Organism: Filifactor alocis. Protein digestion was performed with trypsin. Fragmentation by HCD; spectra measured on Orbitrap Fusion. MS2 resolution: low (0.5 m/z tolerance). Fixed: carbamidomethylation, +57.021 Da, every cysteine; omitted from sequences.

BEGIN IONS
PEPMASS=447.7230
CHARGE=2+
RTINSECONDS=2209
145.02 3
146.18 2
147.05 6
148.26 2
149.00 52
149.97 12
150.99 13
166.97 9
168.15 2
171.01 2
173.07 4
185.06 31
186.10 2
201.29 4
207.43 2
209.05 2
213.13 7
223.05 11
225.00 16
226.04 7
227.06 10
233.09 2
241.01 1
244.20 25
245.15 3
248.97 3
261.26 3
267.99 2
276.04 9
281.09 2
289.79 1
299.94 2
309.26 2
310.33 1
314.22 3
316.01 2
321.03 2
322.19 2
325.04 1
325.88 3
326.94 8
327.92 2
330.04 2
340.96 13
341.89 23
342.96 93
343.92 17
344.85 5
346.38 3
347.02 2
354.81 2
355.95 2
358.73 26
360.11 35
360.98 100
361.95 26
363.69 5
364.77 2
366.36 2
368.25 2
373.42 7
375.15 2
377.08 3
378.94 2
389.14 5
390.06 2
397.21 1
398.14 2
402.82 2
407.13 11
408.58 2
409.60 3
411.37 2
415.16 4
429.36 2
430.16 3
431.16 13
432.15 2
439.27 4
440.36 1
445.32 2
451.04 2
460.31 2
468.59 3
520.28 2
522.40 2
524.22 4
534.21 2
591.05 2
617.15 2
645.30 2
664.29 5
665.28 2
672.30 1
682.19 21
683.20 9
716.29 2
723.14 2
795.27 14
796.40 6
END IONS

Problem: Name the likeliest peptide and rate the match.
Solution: VLCDYPK - almost certain, 99%

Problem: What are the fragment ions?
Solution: 147.05 is y1+; 185.06 is a2+; 213.13 is b2+; 227.06 is y2-NH3+; 244.20 is y2+; 341.89 is y5++; 407.13 is y3+; 664.29 is y5-H2O+; 665.28 is y5-H2O+ isotope; 682.19 is y5+; 683.20 is y5+ isotope; 795.27 is y6+; 796.40 is y6+ isotope

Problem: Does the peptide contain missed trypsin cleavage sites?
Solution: The peptide contains none.

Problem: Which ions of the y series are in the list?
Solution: y1, y2, y3, y5 and y6.

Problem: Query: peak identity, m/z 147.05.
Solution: m/z 147.05 corresponds to y1+, i.e. the last residue (K), charge 1+.

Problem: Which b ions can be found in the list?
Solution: b2.